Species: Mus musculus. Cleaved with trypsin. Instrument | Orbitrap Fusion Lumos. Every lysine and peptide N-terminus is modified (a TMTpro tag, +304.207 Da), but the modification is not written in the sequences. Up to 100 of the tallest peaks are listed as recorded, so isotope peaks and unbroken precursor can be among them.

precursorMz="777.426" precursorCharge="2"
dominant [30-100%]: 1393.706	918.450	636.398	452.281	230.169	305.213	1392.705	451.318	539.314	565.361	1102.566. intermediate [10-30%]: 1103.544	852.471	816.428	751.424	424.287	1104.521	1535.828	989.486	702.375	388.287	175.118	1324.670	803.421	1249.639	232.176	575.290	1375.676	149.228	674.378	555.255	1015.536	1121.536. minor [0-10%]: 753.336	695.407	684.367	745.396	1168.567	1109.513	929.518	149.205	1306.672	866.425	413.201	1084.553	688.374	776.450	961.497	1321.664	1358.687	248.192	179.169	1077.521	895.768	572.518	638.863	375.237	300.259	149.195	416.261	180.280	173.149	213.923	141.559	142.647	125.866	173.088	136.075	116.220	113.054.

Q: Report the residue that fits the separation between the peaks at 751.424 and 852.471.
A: Subtraction gives 101.047, which matches the residue mass of threonine (T) (101.048).

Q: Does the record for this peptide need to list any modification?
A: Modifications to report: none.

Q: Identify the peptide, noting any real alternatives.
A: FSYTDANK
Match confidence: 99%

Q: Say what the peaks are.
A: 918.45 b(5), 636.40 y(3), 452.28 b(1), 305.21 cleaved tag, 451.32 y(1), 539.31 b(2), 565.36 y(2), 1102.57 y(7), 852.47 y(5), 751.42 y(4), 424.29 a(1), 989.49 b(6), 702.38 b(3), 803.42 b(4), 674.38 a(3), 1015.54 y(6), 684.37 b(3)-H2O, 1084.55 y(7)-H2O, 961.50 a(6), 136.08 Imm-Y